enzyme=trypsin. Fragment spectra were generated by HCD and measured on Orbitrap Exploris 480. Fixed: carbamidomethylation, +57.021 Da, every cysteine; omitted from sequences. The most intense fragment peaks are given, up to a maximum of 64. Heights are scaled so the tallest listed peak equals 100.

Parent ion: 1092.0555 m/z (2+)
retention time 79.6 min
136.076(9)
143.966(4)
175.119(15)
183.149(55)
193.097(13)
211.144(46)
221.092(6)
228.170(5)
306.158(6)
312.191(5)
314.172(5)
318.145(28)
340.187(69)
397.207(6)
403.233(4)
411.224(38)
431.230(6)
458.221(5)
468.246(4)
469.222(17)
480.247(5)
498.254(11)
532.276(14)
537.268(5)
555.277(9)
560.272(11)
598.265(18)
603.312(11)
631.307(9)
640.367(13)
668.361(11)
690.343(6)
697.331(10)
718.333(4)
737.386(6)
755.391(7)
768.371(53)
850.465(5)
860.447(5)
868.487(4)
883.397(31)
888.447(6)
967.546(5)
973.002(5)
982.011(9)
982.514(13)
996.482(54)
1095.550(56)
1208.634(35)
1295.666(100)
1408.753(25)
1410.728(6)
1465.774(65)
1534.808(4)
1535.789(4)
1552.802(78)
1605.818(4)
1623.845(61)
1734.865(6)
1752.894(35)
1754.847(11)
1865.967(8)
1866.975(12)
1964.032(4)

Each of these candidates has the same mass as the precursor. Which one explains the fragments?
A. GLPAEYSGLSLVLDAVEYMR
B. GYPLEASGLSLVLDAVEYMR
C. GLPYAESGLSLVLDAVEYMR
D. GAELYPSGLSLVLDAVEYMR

Final answer: B, GYPLEASGLSLVLDAVEYMR. Matching b and y ions: 18 for A, 25 for B, 19 for C and 17 for D.

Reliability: high, 99%
Identified fragments:
- Imm-Y, 136.076
- y1, 175.119
- int. PL-CO, 183.149
- a2, 193.097
- int. PL, 211.144
- b2, 221.092
- y2, 306.158
- int. LEA, 314.172
- b3, 318.145
- int. PLE, 340.187
- a4, 403.233
- int. PLEA, 411.224
- b4, 431.230
- y3, 469.222
- int. PLEAS, 498.254
- a5, 532.276
- int. PLEASG, 555.277
- b5, 560.272
- y4, 598.265
- a6, 603.312
- b6, 631.307
- a7, 690.343
- y5, 697.331
- b7, 718.333
- y6, 768.371
- a9, 860.447
- y7, 883.397
- b9, 888.447
- y18-H2O(2+), 973.002
- y18(2+), 982.011
- y18(2+) M+1, 982.514
- y8, 996.482
- y9, 1095.550
- y10, 1208.634
- y11, 1295.666
- y12, 1408.753
- y13, 1465.774
- y14-NH3, 1535.789
- y14, 1552.802
- y15-H2O, 1605.818
- y15, 1623.845
- y16-H2O, 1734.865
- y16, 1752.894
- y17, 1865.967
- y17 M+1, 1866.975